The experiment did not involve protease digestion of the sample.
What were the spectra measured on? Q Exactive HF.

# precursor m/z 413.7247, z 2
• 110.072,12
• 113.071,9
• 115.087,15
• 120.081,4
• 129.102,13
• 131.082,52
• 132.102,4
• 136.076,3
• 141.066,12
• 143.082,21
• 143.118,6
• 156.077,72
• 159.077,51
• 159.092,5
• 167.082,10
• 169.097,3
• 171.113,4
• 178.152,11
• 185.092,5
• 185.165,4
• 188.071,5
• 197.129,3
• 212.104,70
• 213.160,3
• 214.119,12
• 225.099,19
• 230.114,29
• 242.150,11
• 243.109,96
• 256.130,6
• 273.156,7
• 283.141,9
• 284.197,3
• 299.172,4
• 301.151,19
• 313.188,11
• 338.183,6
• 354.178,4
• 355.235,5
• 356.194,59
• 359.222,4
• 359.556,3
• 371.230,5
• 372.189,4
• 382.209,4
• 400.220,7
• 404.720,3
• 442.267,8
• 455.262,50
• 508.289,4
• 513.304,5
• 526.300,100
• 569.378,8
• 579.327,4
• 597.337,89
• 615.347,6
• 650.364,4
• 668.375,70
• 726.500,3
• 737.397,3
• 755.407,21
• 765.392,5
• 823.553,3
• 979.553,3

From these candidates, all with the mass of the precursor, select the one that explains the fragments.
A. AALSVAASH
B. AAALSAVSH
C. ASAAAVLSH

C = ASAAAVLSH. The matched b and y ions number 6 for A, 5 for B and 13 for C.

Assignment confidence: 99%
Fragment annotation: {"y1": 156.077, "y2": 243.109, "y3": 356.194, "y4": 455.262, "y5": 526.300, "y6": 597.337, "y6²⁺": 299.172, "y7": 668.375, "y8": 755.407, "b2": 159.077, "b3": 230.114, "b4": 301.151, "b5": 372.189, "y2-H2O": 225.099, "y3-H2O": 338.183, "y5-H2O": 508.289, "y6-H2O": 579.327, "y7-H2O": 650.364, "y8-H2O": 737.397, "b2-H2O": 141.066, "b3-H2O": 212.104, "b4-H2O": 283.141, "b5-H2O": 354.178, "a2": 131.082, "a4": 273.156, "parent-H2O²⁺": 404.720, "int. AA-CO": 115.087, "int. AA": 143.082, "int. AV-CO": 143.118, "int. AV": 171.113, "int. VL-CO": 185.165, "int. VL": 213.160, "int. AAA": 214.119, "int. AAV": 242.150, "int. AVL": 284.197, "int. AAAV": 313.188, "int. AAVL": 355.235, "int. AVLS": 371.230, "Imm-H": 110.072}